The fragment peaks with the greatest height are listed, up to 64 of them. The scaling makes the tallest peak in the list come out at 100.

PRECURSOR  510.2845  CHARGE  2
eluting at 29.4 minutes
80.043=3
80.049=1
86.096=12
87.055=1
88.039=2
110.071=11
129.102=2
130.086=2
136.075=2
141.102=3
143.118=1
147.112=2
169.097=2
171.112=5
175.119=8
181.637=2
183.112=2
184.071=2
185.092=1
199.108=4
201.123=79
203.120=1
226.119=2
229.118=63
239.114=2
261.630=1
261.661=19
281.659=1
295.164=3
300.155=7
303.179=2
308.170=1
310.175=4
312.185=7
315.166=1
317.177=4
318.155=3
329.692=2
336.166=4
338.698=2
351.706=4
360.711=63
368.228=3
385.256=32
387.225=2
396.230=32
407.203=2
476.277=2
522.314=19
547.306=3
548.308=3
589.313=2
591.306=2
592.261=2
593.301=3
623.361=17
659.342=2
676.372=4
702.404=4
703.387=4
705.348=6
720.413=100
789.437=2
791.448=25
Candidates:
1) DLAPTHPIR	0.99
Mods: none
Molecular formula: C45H74N14O13
Precursor error: -1.5 ppm
Intensity explained: 88%
Bond coverage: 6 of 8
Cleavage: one end was not made by the enzyme
Stretches of unproven order: D1-L2, P7-I8
What each peak is:
ion	m/z
y6	720.41
a2	201.12
y6^2+	360.71
b2	229.12
y7^2+	396.23
y3	385.26
y7	791.45
y4^2+	261.66
y4	522.31
y5	623.36
imm(L/I)	86.10
imm(H)	110.07
y1	175.12
b3	300.16
y5^2+	312.19
internal-PT-28	171.11
y6-18^2+	351.71
internal-PT	199.11
y6-17	703.39
internal-PTH	336.17
y6-18	702.40
y3-17	368.23
internal-AP-28	141.10
internal-PTH-18	318.16
a1	88.04
y5-18^2+	303.18
y7-18^2+	387.23
internal-AP	169.10
internal-TH	239.11
internal-APTH	407.20

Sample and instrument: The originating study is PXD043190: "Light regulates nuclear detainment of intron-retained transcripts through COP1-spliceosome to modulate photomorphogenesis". The sample was obtained from Arabidopsis thaliana. Experimental condition: genotype: DCS2 overexpression (YFP tag); treatment: immunoprecipitation bait DCS2 (YFP tag). Protein digestion was performed with trypsin. Instrument used: Orbitrap Fusion. Fragmentation used: HCD.